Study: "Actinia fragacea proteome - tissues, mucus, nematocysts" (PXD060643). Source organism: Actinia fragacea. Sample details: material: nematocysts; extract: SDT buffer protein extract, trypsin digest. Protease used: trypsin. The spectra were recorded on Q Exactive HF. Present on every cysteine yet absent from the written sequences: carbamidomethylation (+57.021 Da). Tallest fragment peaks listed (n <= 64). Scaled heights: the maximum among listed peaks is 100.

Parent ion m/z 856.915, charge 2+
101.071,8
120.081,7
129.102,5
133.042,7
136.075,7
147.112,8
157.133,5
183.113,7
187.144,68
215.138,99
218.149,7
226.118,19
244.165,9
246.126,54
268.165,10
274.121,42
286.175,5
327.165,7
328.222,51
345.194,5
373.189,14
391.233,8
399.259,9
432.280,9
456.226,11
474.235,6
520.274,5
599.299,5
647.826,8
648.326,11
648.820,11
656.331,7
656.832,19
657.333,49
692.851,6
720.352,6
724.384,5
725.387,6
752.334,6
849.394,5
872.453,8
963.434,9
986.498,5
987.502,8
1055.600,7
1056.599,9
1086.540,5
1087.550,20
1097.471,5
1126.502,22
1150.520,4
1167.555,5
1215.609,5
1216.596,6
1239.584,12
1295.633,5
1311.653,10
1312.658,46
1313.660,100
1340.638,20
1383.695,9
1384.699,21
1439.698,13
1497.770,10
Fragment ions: F immonium (120.081), y1-H2O (129.102), a1 (133.042), Y immonium (136.075), y1 (147.112), y2 (244.165), a2 (246.126), b2 (274.121), a3 (345.194), b3 (373.189), y3 (391.233), b4-H2O (456.226), b4 (474.235), y4 (520.274), y6 (720.352), y7 (849.394), y8 (963.434), y9 (1126.502), y10 (1239.584), y11 (1340.638), y12 (1439.698)
Candidate peptides:
#1 CLVTLYNEAEEFPK [0.99]
Modified residues: only the fixed ones
Molecular formula: C77H117N17O25S
Monoisotopic mass: 1711.8127 Da
Share of listed intensity explained: 28%
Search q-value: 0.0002
From protein: Metastasis-associated protein MTA3-like isoform X1 (LOC116291109, A0A6P8HGJ9)
Probably mixed in: TILAPQTNFYETLAK (2+), giving b2 (215.138), y2 (218.149), b3 (328.222), b4 (399.259), y4 (432.280), y6 (724.384), y9 (1086.540), y11 (1311.653)